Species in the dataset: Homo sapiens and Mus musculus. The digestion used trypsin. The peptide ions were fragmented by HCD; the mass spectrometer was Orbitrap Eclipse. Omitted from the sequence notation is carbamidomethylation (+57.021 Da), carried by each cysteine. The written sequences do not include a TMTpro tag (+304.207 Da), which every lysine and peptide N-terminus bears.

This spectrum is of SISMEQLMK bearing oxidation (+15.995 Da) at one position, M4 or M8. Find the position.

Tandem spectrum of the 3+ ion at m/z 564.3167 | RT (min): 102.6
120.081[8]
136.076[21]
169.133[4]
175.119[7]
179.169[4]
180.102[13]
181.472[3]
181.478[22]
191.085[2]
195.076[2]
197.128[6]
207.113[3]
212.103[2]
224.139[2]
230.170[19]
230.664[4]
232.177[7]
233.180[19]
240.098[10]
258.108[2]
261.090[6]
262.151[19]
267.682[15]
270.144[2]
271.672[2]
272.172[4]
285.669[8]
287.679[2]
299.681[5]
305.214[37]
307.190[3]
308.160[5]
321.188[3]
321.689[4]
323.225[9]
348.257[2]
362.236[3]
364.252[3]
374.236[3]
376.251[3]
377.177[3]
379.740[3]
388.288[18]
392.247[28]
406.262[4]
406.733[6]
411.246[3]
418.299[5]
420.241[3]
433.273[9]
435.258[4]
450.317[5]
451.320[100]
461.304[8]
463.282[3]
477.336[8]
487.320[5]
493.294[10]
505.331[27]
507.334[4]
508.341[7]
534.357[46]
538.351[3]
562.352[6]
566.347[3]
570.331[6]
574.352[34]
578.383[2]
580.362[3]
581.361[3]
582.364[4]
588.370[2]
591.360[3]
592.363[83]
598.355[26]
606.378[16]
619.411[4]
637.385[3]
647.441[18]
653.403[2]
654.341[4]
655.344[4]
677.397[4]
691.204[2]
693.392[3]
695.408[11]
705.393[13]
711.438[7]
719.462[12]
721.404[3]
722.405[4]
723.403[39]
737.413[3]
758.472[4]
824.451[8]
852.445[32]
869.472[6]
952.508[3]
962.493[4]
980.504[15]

The site that agrees with y2+ at 598.355, b4+ at 723.403 and b5+ at 852.445 is M8 and not M4. The modified residue is M8: SISMEQLM(ox)K.

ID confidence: near certain, 99%
Peak identities: {"451.320": "y1+ +K", "598.355": "y2+ +M(ox)", "299.681": "y2++", "711.438": "y3+ +L", "392.247": "b1+ +S", "505.331": "b2+ +I", "592.363": "b3+ +S", "723.403": "b4+ +M", "852.445": "b5+ +E", "980.504": "b6+ +Q", "534.357": "y2-CH4SO+", "267.682": "y2-CH4SO++", "647.441": "y3-CH4SO+", "487.320": "b2-H2O+", "574.352": "b3-H2O+", "705.393": "b4-H2O+", "962.493": "b6-H2O+", "364.252": "a1+", "477.336": "a2+", "695.408": "a4+", "824.451": "a5+", "952.508": "a6+", "240.098": "internal-EQ-H2O", "258.108": "internal-EQ", "261.090": "internal-ME", "305.214": "intact tag"}